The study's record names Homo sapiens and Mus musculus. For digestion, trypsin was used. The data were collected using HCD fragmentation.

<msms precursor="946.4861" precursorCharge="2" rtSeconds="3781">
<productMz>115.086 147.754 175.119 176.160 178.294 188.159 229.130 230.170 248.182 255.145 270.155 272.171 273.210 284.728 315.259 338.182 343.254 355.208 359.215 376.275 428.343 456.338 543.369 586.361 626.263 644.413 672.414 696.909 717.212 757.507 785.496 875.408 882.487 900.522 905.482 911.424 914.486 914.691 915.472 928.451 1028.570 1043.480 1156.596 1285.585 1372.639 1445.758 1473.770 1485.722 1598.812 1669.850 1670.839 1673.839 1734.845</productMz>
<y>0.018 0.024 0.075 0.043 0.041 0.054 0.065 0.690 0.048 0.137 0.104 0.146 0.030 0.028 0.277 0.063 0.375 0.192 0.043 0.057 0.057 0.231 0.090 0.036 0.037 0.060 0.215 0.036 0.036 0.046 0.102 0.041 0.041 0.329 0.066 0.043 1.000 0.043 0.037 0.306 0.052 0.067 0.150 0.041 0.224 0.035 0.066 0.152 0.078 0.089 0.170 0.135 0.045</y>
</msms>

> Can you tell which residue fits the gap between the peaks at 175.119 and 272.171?
Difference 97.052, in line with proline (P) (residue mass 97.053).

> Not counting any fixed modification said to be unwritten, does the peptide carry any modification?
Yes. Mods: a TMT 6/10/11-plex tag on the N-terminus and oxidation on M12.

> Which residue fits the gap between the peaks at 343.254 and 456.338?
The interval measures 113.084 and matches leucine or isoleucine (L/I), residue mass 113.084.

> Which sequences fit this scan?
(tmt)-LLSELDQQSTEM(ox)PR, probability 99%

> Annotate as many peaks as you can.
{"914.49": "p-CH4SO++", "230.17": "tag ion", "343.25": "b(1)+", "900.52": "b(6)+", "928.45": "y(8)-CH4SO+", "315.26": "a(1)+", "456.34": "b(2)+", "1372.64": "y(12)-CH4SO+", "672.41": "b(4)+", "355.21": "y(3)-CH4SO+", "1485.72": "y(13)-CH4SO+", "272.17": "y(2)+", "255.15": "y(2)-NH3+", "785.50": "b(5)+", "543.37": "b(3)+", "175.12": "y(1)+", "1043.48": "y(9)-CH4SO+", "1473.77": "b(11)+", "644.41": "a(4)+", "428.34": "a(2)+", "1445.76": "a(11)+"}

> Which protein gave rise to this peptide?
Double-stranded RNA-binding protein Staufen homolog 1 (STAU1, O95793, Homo sapiens), residues 552 to 565 (other genes whose proteins hold it: 1).

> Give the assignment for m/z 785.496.
m/z 785.496 is labelled b(5)+, which refers to the first 5 residues (LLSEL), charge 1+.

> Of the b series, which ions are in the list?
b1, b2, b3, b4, b5, b6 and b11.

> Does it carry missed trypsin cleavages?
None were missed.